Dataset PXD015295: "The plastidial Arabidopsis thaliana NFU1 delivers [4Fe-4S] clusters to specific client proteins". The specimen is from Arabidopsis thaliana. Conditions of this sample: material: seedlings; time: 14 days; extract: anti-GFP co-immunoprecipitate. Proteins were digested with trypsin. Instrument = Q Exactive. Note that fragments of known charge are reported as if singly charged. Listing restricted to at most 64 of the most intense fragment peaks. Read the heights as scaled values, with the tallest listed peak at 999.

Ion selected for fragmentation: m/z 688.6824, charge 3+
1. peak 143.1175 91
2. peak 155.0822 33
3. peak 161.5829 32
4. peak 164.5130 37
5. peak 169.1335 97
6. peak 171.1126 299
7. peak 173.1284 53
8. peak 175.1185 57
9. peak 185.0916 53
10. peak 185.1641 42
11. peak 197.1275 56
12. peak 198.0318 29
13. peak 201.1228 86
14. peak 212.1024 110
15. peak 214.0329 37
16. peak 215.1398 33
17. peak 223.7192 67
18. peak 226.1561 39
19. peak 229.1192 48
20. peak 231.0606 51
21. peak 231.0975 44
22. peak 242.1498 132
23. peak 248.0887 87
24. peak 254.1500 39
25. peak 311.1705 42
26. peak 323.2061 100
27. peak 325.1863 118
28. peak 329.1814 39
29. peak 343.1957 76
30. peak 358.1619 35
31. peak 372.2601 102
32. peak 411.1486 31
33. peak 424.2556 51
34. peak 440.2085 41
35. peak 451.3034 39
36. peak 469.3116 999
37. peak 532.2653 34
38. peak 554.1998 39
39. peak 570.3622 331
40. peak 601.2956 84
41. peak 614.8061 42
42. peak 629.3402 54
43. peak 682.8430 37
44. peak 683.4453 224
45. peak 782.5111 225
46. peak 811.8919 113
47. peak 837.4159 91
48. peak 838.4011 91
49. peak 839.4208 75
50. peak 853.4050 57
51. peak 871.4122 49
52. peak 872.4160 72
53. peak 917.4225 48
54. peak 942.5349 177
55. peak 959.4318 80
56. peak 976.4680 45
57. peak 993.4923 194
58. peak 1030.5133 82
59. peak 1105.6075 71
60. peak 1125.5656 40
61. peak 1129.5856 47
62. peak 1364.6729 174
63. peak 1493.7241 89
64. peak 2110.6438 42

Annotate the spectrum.
372.2601 y3, 469.3116 y4, 570.3622 y5, 683.4453 y6, 782.5111 y7, 942.5349 y8, 1105.6075 y9, 1364.6729 y12, 682.8430 y12^2+, 1493.7241 y13, 811.8919 y14^2+, 171.1126 b2, 242.1498 b3, 343.1957 b4, 959.4318 b10, 451.3034 y4-H2O, 325.1863 b4-H2O, 424.2556 b5-H2O, 143.1175 a2, 173.1284 internal TV-CO, 197.1275 internal IT-H2O, 201.1228 internal TV, 215.1398 internal IT, 226.1561 internal PK, 229.1192 internal VE, 323.2061 internal PPK, 329.1814 internal GATV, 358.1619 internal VEE

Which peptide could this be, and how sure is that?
{"LGATVEEGSDYC[Carbamidomethyl]VITPPKK": "high"}

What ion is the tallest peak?
Identity of m/z 469.3116: y4 - the last 4 residues (PPKK), charge 1+.

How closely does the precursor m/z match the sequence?
Using the theoretical m/z of 688.6821, one obtains an error of +0.4 ppm.

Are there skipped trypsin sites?
Yes: after K18 (1 in all).

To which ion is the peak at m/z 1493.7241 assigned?
The annotation at m/z 1493.7241 is y13, which stands for the last 13 residues (EGSDYCVITPPKK), charge 1+.